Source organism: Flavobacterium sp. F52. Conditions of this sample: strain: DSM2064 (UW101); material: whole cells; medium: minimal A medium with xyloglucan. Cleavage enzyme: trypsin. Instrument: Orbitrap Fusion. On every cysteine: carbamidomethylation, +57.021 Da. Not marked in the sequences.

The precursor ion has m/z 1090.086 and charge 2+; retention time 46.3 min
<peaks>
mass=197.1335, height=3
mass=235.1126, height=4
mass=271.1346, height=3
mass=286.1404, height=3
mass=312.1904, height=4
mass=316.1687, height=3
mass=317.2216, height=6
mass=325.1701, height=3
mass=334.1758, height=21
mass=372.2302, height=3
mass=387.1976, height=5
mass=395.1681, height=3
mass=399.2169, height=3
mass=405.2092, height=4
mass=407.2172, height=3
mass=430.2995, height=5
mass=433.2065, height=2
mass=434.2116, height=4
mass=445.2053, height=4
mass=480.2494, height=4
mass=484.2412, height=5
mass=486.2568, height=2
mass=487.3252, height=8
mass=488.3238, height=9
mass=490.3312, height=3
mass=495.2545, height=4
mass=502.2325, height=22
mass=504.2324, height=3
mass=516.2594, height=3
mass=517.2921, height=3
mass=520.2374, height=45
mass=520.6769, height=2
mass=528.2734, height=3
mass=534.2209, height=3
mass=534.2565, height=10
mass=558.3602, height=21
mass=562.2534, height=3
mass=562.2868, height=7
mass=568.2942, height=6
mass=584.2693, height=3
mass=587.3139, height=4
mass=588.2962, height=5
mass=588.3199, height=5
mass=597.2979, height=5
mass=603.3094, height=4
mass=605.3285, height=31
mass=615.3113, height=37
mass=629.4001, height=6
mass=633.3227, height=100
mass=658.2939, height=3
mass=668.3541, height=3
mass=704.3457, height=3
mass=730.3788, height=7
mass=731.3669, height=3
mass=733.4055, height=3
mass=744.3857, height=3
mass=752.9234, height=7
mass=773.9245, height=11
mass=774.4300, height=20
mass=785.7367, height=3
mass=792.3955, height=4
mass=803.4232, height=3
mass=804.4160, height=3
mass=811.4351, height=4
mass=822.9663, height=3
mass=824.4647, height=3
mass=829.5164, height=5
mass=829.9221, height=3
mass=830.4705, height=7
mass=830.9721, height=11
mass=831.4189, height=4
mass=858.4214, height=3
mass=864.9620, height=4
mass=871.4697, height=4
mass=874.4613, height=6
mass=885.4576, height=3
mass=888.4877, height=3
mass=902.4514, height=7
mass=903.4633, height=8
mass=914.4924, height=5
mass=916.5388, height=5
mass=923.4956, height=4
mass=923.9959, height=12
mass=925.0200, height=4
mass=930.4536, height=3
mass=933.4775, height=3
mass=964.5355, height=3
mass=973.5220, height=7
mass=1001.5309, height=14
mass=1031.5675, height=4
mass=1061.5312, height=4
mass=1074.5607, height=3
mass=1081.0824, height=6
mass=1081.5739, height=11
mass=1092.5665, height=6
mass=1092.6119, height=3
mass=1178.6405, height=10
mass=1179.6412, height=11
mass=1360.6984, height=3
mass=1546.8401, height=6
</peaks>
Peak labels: 633.3227: b_6 | 520.2374: b_5 | 615.3113: b_6-H2O | 605.3285: a_6 | 502.2325: b_5-H2O | 334.1758: b_3 | 558.3602: y_6 | 774.4300: y_16++ isotope | 1001.5309: b_10 | 1179.6412: y_12 isotope | 773.9245: y_16++ | 830.9721: y_17++ isotope | 1081.5739: precursor-NH3++ | 1178.6405: y_12 | 487.3252: y_5 | 902.4514: b_9 | 830.4705: y_17++ | 730.3788: b_7 | 874.4613: a_9 | 1546.8401: y_16 | 317.2216: y_3 | 1081.0824: precursor-H2O++ | 629.4001: y_7 | 387.1976: b_4-H2O | 916.5388: y_10 | 430.2995: y_4 | 829.5164: y_9 | 914.4924: y_19-H2O++ | 405.2092: b_4 | 1031.5675: y_11 | 923.4956: y_19++ | 312.1904: internal LPT | 831.4189: b_8 | 316.1687: b_3-H2O | 286.1404: internal VAD | 803.4232: a_8 | 964.5355: y_20-NH3++ | 433.2065: internal FVAD
Call: SFVADLPTAVFDSSLAAGILGK, 99%
Modified residues: none
Share of listed intensity explained: 66%
Order not shown by the fragments: S1-V3, S14-L15, L20-K22